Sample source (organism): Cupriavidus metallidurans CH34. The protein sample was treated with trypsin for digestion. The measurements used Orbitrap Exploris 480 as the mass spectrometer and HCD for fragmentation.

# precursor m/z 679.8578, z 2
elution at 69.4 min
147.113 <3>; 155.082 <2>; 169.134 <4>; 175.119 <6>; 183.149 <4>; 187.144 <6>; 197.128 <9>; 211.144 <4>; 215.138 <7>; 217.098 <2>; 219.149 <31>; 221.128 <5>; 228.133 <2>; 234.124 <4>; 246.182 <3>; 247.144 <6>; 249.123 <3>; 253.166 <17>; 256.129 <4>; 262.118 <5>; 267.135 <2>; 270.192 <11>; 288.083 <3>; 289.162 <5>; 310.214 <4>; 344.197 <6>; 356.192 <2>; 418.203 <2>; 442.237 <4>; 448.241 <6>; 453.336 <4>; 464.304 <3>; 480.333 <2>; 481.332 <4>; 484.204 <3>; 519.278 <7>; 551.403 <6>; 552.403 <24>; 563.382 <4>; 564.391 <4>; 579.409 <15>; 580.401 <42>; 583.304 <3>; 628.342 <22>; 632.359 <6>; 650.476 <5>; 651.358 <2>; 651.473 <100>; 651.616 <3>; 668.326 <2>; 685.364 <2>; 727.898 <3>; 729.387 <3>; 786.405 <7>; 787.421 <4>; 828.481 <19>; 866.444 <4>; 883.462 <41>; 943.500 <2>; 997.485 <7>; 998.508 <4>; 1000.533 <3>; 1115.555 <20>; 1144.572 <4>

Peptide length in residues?
It has 12 residues.

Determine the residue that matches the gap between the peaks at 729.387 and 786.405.
The spacing of 57.018 matches glycine (G), whose residue mass is 57.021.

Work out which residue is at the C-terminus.
Arginine (R).

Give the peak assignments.
y1 175.119, a2 187.144, b2-H2O 197.128, b2 215.138, int. PGT 256.129, y2 289.162, b3-H2O 344.197, y6-H2O^2+ 356.192, y3 418.203, y8^2+ 442.237, y5 628.342, y6 729.387, y7 786.405, y8 883.462, y10 1144.572

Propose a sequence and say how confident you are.
LTFNPGTPIENR, 99%